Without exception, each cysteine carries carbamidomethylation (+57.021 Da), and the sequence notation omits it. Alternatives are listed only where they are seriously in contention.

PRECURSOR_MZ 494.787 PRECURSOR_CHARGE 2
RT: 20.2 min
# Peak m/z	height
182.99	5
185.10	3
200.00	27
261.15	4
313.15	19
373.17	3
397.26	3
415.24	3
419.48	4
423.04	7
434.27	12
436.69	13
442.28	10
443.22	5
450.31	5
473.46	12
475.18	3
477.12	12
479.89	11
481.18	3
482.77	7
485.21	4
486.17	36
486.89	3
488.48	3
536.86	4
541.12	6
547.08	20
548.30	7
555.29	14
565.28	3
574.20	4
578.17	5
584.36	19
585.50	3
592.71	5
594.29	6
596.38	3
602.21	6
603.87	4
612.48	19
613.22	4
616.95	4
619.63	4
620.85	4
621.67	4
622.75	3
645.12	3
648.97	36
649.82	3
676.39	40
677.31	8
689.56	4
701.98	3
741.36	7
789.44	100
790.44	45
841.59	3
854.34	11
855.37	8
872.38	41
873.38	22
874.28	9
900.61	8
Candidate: AQLELSVTK
Confidence in the match: 99%
Matched intensity: 45% | Bonds covered: 5 of 8 | Order not shown by the fragments: A1-Q2, S6-V7, T8-K9
Interpreted peaks: 182.99 [b_2-17] | 200.00 [b_2] | 313.15 [b_3] | 434.27 [y_4] | 442.28 [b_4] | 486.17 [precursor-18^2] | 555.29 [b_5] | 676.39 [y_6] | 677.31 [y_6+i] | 741.36 [b_7] | 789.44 [y_7] | 790.44 [y_7+i]

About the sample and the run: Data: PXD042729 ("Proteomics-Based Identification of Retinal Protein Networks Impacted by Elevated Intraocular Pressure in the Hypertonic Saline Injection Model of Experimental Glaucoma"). organism=Rattus norvegicus. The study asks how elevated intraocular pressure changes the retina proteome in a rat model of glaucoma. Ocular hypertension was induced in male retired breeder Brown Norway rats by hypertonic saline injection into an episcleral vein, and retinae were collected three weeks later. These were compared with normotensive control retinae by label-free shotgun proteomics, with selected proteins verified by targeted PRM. The sample: strain: Brown Norway; material: retina; health: ocular hypertension; treatment: hypertonic saline episcleral vein injection; time: 3 weeks after ocular hypertension. The proteins underwent trypsin digestion. MS instrument: LTQ Orbitrap Velos. MS2 resolution: low (0.5 m/z tolerance).